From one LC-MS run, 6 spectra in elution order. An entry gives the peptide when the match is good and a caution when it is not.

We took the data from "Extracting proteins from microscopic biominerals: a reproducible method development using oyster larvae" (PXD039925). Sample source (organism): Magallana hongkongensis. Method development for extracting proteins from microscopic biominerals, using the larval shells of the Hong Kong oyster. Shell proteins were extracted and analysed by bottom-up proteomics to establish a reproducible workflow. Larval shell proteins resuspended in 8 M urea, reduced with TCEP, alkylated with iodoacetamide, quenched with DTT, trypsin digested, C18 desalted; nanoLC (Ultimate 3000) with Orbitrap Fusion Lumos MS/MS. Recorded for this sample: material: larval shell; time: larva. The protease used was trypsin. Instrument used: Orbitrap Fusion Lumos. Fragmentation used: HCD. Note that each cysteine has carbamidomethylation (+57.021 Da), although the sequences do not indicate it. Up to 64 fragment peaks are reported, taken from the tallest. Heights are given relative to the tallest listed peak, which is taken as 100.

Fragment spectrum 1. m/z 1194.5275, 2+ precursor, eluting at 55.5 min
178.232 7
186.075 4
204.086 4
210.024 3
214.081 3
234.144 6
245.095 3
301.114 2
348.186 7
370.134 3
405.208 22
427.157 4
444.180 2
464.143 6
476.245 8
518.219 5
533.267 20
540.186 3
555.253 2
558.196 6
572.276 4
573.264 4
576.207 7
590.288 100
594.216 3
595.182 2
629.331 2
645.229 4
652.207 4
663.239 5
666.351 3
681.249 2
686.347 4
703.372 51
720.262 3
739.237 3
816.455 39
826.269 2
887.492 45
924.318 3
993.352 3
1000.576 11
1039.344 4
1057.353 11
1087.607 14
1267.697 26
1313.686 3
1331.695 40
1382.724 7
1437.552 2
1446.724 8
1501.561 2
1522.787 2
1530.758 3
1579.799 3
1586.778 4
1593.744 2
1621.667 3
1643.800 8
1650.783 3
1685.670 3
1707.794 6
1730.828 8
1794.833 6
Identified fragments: 234.144: y(2); 348.186: y(3); 405.208: y(4); 476.245: y(5); 533.267: y(6); 590.288: y(7); 703.372: y(8); 816.455: y(9); 887.492: y(10); 1000.576: y(11); 1087.607: y(12); 1593.744: y(16); 1650.783: y(17); 1707.794: y(18); 1794.833: y(19); 594.216: b(7); 681.249: b(8); 1501.561: b(16); 1685.670: b(18); 572.276: y(7)-H2O; 573.264: y(7)-NH3; 686.347: y(8)-NH3; 576.207: b(7)-H2O; 663.239: b(8)-H2O; 720.262: b(9)-H2O; 1437.552: b(16)-CH4SO
Likeliest peptide: GSASSGM[Oxidation]SGGM[Dioxidation]DPMSLALLGGAGNSK
ID confidence: tentative, 60%
Not ruled out: GSASSGM[Oxidation]SGGMDPM[Dioxidation]SLALLGGAGNSK [doubtful, 25%]
The doubt is over which residue is modified.

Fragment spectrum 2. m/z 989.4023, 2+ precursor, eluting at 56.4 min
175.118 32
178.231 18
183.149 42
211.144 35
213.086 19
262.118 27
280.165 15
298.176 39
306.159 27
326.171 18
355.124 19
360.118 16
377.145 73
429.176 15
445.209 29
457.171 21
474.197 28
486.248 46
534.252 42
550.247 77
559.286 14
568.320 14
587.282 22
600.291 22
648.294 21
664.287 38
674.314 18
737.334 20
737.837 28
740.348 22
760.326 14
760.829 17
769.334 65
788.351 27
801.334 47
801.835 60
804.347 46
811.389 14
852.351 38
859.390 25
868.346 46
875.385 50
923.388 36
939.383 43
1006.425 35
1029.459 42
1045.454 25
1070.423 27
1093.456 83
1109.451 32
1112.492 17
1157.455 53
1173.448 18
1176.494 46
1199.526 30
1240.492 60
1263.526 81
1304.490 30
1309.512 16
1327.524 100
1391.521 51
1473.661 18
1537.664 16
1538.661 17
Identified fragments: 175.118: y(1); 306.159: y(2); 534.252: y(4); 648.294: y(5); 868.346: y(7); 939.383: y(8); 1070.423: y(9); 1157.455: y(10); 1304.490: y(11); 1391.521: y(12); 801.334: y(14)^2+; 262.118: b(2); 377.145: b(3); 474.197: b(4); 587.282: b(5); 674.314: b(6); 1240.492: y(11)-CH4SO; 1327.524: y(12)-CH4SO; 1537.664: y(14)-CH4SO; 769.334: y(14)-CH4SO^2+; 360.118: b(3)-NH3; 457.171: b(4)-NH3; 559.286: a(5); 280.165: internal-PLS-H2O; 298.176: internal-PLS; 326.171: internal-DPL; 445.209: internal-PLSM[Oxidation]; 801.835: y(14)^2+ M+1; 1538.661: y(14)-CH4SO M+1
Likeliest peptide: FNDPLSM[Oxidation]SMAGM[Dioxidation]NPMMR
ID confidence: fairly confident, 85%
Elemental formula: C79H128N22O27S5

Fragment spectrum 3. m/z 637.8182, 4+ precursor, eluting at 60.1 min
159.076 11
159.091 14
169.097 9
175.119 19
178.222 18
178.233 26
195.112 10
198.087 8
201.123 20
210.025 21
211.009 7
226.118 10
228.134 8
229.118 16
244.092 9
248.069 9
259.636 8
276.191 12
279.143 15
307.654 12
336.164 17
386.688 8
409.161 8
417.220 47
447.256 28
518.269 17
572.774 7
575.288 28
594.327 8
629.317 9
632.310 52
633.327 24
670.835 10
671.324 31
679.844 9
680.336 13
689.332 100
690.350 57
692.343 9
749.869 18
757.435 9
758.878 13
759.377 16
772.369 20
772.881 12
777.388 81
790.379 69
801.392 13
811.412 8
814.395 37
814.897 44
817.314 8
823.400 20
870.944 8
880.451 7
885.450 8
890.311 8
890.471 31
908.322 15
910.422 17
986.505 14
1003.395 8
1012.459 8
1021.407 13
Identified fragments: 175.119: y(1); 417.220: y(4); 518.269: y(5); 259.636: y(5)^2+; 575.288: y(6); 632.310: y(7); 689.332: y(8); 790.379: y(9); 229.118: b(2); 910.422: b(8); 572.774: b(10)^2+; 629.317: b(11)^2+; 679.844: b(12)^2+; 772.881: b(13)^2+; 823.400: b(14)^2+; 279.143: y(6)-H2O^2+; 307.654: y(7)-H2O^2+; 671.324: y(8)-H2O; 336.164: y(8)-H2O^2+; 772.369: y(9)-H2O; 386.688: y(9)-H2O^2+; 885.450: y(10)-H2O; 986.505: y(11)-H2O; 811.412: y(16)-NH3^2+; 670.835: b(12)-H2O^2+; 814.395: b(14)-H2O^2+; 814.897: b(14)-NH3^2+; 870.944: b(15)-H2O^2+; 201.123: a(2); 159.076: internal-TG; 244.092: internal-DQ; 159.091: imm. W
Likeliest peptide: LDQQ[Deamidated]SSLHPHLTWTLTGGGTGGQR
ID confidence: tentative, 50%
Not ruled out: LDQ[Deamidated]QSSLHPHLTWTLTGGGTGGQR [tentative, 45%]
The doubt is over which residue is modified.

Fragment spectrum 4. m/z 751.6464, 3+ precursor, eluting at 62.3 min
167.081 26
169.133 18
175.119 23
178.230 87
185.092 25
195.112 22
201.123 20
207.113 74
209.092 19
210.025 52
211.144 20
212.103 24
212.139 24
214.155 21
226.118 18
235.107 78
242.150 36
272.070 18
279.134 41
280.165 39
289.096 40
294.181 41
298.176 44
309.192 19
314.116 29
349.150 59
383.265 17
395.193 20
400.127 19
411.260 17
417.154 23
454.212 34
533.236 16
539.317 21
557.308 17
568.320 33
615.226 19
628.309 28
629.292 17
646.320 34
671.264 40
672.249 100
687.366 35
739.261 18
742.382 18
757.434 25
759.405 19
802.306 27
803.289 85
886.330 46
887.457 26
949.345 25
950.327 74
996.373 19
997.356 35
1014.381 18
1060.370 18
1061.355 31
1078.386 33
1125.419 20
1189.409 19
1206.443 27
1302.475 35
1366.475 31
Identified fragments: 294.181: y(2); 454.212: y(3); 671.264: y(5); 802.306: y(6); 949.345: y(7); 1078.386: y(8); 1206.443: y(9); 1366.475: y(10); 235.107: b(2); 349.150: b(3); 533.236: b(5); 646.320: b(6); 759.405: b(7); 887.457: b(8); 1014.381: y(8)-CH4SO; 1061.355: y(8)-NH3; 1189.409: y(9)-NH3; 1302.475: y(10)-CH4SO; 739.261: y(11)-NH3^2+; 628.309: b(6)-H2O; 629.292: b(6)-NH3; 742.382: b(7)-NH3; 207.113: a(2); 280.165: internal-PSL-H2O; 298.176: internal-PSL; 411.260: internal-PSLL; 417.154: internal-QCQ; 539.317: internal-PSLLQ
Likeliest peptide: YANPSLLQCQQ[Deamidated]M[Oxidation]MGCCFK
ID confidence: tentative, 45%

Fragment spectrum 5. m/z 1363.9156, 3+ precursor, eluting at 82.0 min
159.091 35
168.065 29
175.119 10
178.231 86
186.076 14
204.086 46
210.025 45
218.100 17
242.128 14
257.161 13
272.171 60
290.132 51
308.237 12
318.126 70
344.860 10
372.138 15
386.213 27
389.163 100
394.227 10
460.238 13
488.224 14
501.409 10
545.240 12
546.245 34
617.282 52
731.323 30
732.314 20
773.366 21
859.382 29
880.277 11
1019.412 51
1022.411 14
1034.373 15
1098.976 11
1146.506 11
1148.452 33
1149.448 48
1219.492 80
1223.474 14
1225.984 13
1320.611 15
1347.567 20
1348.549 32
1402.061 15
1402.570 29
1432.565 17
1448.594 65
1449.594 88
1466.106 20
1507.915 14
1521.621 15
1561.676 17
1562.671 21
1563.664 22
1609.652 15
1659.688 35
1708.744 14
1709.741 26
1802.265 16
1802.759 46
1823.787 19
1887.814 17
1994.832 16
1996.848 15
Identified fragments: 175.119: y(1); 272.171: y(2); 386.213: y(3); 546.245: y(4); 617.282: y(5); 731.323: y(6); 859.382: y(7); 1019.412: y(8); 1148.452: y(9); 1219.492: y(10); 1348.549: y(11); 1449.594: y(12); 1562.671: y(13); 1709.741: y(14); 1823.787: y(15); 1994.832: y(17); 1708.744: y(30)^2+; 318.126: b(2); 389.163: b(3); 773.366: b(7); 1432.565: y(12)-NH3; 290.132: a(2); 257.161: internal-QK; 159.091: imm. W; 1563.664: y(13) M+1
Likeliest peptide: WMAVGEVCVQKPYTGCGGN[Deamidated]GNNFLTQ[Deamidated]AECQNACNPR
ID confidence: tentative, 50%
Not ruled out: WMAVGEVCVQKPYTGCGGN[Deamidated]GNN[Deamidated]FLTQAECQNACNPR [doubtful, 25%]; WMAVGEVCVQKPYTGCGGN[Deamidated]GN[Deamidated]NFLTQAECQNACNPR [doubtful, 5%]; WMAVGEVCVQ[Deamidated]KPYTGCGGNGNNFLTQ[Deamidated]AECQNACNPR [doubtful, 5%]
The doubt is over which residue is modified.

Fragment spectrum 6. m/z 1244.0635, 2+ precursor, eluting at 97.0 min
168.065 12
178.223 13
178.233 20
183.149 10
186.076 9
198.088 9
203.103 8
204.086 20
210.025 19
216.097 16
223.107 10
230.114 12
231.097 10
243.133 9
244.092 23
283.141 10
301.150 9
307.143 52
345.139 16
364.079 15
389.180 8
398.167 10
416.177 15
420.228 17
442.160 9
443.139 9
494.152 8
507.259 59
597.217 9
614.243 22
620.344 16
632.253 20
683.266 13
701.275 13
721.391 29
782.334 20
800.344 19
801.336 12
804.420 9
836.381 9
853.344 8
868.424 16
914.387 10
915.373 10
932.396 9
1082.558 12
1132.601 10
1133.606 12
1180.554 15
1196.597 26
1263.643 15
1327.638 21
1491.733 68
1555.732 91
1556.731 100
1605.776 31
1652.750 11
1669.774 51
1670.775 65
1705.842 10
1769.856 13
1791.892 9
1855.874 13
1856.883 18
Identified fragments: 307.143: y(2); 420.228: y(3); 507.259: y(4); 620.344: y(5); 721.391: y(6); 868.424: y(7); 1082.558: y(9); 1196.597: y(10); 1327.638: y(11); 1555.732: y(13); 1669.774: y(14); 1855.874: y(16); 301.150: b(3); 416.177: b(4); 632.253: b(6); 932.396: b(9); 1132.601: y(10)-CH4SO; 1263.643: y(11)-CH4SO; 1491.733: y(13)-CH4SO; 1605.776: y(14)-CH4SO; 1652.750: y(14)-NH3; 283.141: b(3)-H2O; 398.167: b(4)-H2O; 614.243: b(6)-H2O; 701.275: b(7)-H2O; 800.344: b(8)-H2O; 914.387: b(9)-H2O; 915.373: b(9)-NH3; 198.088: internal-NT-H2O; 216.097: internal-NT; 230.114: internal-TQ; 244.092: internal-QD; 345.139: internal-TQD; 1133.606: y(10)-CH4SO M+1; 1556.731: y(13) M+1; 1670.775: y(14) M+1; 1856.883: y(16) M+1
Likeliest peptide: ATQDN[Deamidated]TSVNPMMNTLM[Oxidation]TLSLCK
ID confidence: fairly confident, 95%
Elemental formula: C100H171N27O38S4